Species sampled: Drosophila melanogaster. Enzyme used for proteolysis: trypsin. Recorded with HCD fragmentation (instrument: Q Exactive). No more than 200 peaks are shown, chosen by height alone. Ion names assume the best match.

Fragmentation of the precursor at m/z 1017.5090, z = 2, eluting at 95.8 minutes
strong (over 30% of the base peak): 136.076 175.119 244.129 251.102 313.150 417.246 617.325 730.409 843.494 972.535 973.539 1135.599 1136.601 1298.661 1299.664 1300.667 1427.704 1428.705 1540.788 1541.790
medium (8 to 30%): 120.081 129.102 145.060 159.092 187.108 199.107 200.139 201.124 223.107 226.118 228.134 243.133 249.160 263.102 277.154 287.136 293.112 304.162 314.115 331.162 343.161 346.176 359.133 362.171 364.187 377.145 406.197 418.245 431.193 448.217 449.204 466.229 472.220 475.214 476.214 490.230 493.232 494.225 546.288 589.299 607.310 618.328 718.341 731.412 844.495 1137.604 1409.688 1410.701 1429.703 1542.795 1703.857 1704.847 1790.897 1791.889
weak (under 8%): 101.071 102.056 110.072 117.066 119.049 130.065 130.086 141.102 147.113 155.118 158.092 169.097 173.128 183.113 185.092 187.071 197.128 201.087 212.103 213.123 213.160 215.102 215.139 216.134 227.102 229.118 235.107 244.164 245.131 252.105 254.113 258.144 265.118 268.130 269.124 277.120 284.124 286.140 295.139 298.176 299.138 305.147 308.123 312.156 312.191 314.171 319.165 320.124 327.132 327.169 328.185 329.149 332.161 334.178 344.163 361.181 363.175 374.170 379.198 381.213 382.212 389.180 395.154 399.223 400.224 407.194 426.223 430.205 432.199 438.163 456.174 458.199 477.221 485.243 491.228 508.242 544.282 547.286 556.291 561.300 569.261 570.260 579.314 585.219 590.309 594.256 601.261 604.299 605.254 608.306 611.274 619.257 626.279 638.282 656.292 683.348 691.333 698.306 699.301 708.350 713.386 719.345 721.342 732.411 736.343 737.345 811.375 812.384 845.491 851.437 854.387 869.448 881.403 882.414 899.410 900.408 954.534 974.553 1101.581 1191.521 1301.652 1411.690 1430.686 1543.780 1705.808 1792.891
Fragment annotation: 1298.661 y10, 1427.704 y11, 1135.599 y9, 1428.705 y11 13C, 1299.664 y10 13C, 1136.601 y9 13C, 972.535 y8, 1540.788 y12, 617.325 y5, 175.119 y1, 843.494 y7, 136.076 Y immonium, 730.409 y6, 1541.790 y12 13C, 313.150 b4-18, 244.129 b3, 417.246 y3, 251.102 int. SY, 1300.667 y10 13C2, 973.539 y8 13C, 1429.703 y11 13C2, 476.214 b5-18, 546.288 y4, 223.107 int. SY-28, 1542.795 y12 13C2, 243.133 int. LE, 331.162 b4, 1137.604 y9 13C2, 731.412 y6 13C, 406.197 int. YLE, 1704.847 y13 13C, 187.108 int. VS, 844.495 y7 13C, 1703.857 y13, 618.328 y5 13C, 277.154 int. YL, 494.225 b5, 364.187 int. SYL, 249.160 int. YL-28, 293.112 int. EY, 466.229 a5, 304.162 y2, 589.299 b6-18, 346.176 int. SYL-18, 226.118 b3-18, 1409.688 y11-18, 1791.889 y14 13C, 718.341 b7-18, 607.310 b6, 1410.701 y11-18 13C, 1790.897 y14, 287.136 y2-17, 493.232 int. SYLE, 145.060 b2, 477.221 b5-18 13C, 954.534 y8-18, 579.314 a6, 569.261 int. YLEY, 547.286 y4 13C, 456.174 int. EYY, 169.097 int. VS-18, 215.139 int. LE-28, 1792.891 y14 13C2, 899.410 b8, 245.131 b3 13C, 216.134 a3, 719.345 b7-18 13C, 881.403 b8-18, 585.219 int. EYYE, 299.138 int. YY-28, 102.056 E immonium, 158.092 y1-17, 1191.521 b10, 252.105 int. SY 13C, 314.171 int. LAE, 327.132 int. YY, 732.411 y6 13C2, 713.386 y6-17, 570.260 int. YLEY 13C, 407.194 int. GVSY, 900.408 b8 13C, 265.118 int. EY-28, 201.087 int. AE, 438.163 int. EYY-18, 845.491 y7 13C2, 117.066 a2
Sequence: SGVSYLEYYEILAEIER, probability 99%
Modified residues: none
Formula: C93H140N20O31
Monoisotopic mass: 2032.9993 Da
Mass error: +2.0 ppm
Explained intensity: 72%
Cleavages seen: 15 of 16
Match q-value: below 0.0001
Organism: Drosophila melanogaster
Order not fixed by the main ion series: S1-G2